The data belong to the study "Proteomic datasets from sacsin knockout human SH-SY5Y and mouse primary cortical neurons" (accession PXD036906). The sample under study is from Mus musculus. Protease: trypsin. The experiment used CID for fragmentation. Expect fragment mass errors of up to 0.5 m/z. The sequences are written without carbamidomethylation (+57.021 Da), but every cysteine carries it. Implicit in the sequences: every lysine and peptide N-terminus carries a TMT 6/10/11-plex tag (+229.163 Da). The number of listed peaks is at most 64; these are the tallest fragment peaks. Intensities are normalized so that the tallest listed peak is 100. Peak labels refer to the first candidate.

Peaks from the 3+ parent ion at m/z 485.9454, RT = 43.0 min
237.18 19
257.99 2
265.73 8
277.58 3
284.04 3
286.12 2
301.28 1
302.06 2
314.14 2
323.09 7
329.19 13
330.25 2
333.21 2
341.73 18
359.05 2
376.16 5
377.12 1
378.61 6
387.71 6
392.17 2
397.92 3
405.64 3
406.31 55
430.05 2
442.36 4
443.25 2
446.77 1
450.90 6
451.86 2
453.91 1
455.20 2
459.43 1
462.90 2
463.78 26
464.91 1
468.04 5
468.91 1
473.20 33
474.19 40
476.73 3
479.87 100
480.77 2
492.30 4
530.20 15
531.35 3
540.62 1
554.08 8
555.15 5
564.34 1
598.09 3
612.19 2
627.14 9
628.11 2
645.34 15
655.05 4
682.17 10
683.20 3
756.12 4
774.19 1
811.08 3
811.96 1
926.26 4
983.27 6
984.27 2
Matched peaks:
ion	m/z
y1+ +K	376.16
y2+ +P	473.20
y2++	237.18
y3+ +G	530.20
y3++	265.73
y4+ +D	645.34
y4++	323.09
y5++ +E	387.71
b1+ +V	329.19
b3+ +PQ	554.08
b4+ +Q	682.17
b4++	341.73
b5++ +E	406.31
b6+ +D	926.26
b6++	463.78
b7+ +G	983.27
b7++	492.30
y4-H2O+	627.14
precursor-H2O+++	479.87
y1+ M+1	377.12
y3+ M+1	531.35
y4-H2O+ M+1	628.11
b4+ M+1	683.20
b7+ M+1	984.27
Proposed sequence: VPQQEDGPK [firm]
Theoretical neutral mass: 1454.8135 Da
Precursor error: +0.6 ppm
Intensity explained: 74%
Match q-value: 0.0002
Source protein: General transcription factor IIF subunit 1 (Gtf2f1, Q3THK3)
Position in protein: 291-299